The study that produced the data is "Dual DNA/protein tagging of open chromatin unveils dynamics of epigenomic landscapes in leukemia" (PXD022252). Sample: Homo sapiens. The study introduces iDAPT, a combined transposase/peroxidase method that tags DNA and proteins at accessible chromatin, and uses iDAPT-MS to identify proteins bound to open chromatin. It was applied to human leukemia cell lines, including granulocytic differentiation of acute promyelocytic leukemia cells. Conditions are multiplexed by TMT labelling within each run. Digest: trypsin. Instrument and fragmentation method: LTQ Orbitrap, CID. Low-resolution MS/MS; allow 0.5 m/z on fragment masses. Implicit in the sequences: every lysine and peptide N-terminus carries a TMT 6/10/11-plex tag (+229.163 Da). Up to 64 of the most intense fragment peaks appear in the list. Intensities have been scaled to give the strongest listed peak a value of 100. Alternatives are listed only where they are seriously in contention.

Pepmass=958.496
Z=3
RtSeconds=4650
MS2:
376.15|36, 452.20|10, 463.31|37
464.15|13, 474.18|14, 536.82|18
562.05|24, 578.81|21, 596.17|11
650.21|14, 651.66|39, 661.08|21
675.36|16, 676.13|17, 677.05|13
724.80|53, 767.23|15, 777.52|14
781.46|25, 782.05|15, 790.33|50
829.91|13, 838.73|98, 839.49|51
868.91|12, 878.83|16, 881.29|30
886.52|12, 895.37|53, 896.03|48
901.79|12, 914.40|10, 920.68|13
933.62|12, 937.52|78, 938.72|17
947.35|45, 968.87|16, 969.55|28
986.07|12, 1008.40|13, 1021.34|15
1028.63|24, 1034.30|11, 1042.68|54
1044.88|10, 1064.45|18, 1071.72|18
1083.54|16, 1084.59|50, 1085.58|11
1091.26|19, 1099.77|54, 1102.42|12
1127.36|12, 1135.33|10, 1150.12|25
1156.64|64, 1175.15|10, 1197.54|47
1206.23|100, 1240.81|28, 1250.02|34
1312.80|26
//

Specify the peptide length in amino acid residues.
Length: 21 residues.

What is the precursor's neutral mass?
Mass (neutral) 2872.466 Da, computed as (m/z − 1.00728) × 3.

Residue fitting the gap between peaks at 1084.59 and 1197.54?
The spacing of 112.95 matches leucine or isoleucine (L/I), whose residue mass is 113.08.

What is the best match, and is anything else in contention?
AYGETSPHTFQLDLFFNNVSK 0.99

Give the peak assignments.
* 376.15 = y1
* 463.31 = y2
* 536.82 = b8++
* 650.21 = b4
* 661.08 = b10++
* 724.80 = b11++
* 777.52 = y11++
* 781.46 = b12++
* 790.33 = y5
* 829.91 = b13-H2O++
* 838.73 = b13++
* 886.52 = b14-H2O++
* 895.37 = b14++
* 901.79 = y13++
* 937.52 = y6
* 968.87 = b15++
* 1042.68 = b16++
* 1084.59 = y7
* 1085.58 = y7 isotope
* 1099.77 = b17++
* 1156.64 = b18++
* 1197.54 = y8
* 1240.81 = b20-H2O++
* 1250.02 = b20++
* 1312.80 = y9